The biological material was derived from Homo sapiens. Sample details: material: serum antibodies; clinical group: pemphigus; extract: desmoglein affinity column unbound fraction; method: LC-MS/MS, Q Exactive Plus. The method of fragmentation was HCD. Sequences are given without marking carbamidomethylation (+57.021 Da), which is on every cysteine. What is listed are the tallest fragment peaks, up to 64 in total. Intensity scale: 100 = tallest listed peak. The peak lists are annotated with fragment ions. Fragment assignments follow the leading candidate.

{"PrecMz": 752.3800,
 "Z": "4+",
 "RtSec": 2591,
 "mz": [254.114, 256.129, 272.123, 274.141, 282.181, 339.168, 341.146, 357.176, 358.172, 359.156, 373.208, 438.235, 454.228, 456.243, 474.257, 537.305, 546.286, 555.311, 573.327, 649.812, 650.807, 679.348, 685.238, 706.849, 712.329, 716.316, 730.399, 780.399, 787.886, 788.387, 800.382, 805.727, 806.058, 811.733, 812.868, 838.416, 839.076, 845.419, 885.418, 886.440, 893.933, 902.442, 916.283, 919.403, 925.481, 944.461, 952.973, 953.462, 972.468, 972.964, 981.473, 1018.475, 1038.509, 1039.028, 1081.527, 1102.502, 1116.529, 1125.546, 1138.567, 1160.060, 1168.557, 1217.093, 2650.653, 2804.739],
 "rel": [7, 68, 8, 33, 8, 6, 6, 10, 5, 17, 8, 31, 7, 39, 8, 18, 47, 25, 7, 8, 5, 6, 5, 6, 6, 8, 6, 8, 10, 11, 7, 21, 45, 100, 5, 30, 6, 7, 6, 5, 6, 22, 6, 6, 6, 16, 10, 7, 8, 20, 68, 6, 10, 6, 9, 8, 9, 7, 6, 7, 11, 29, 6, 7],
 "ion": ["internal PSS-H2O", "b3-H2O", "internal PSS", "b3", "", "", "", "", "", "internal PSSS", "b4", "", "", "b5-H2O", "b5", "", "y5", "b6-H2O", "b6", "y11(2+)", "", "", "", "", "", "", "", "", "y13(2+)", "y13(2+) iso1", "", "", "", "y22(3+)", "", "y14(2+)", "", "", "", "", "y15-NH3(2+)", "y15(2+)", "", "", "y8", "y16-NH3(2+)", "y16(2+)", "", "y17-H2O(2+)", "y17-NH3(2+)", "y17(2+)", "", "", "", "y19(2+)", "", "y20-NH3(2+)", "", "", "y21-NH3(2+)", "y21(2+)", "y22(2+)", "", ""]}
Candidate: SSVVTVPSSSLGTQTYICNVNHKPSNTK as its M+1 isotope
Posterior probability: 90%
Modifications: only the fixed ones; Intensity explained: 67%; Bonds covered: 14 of 27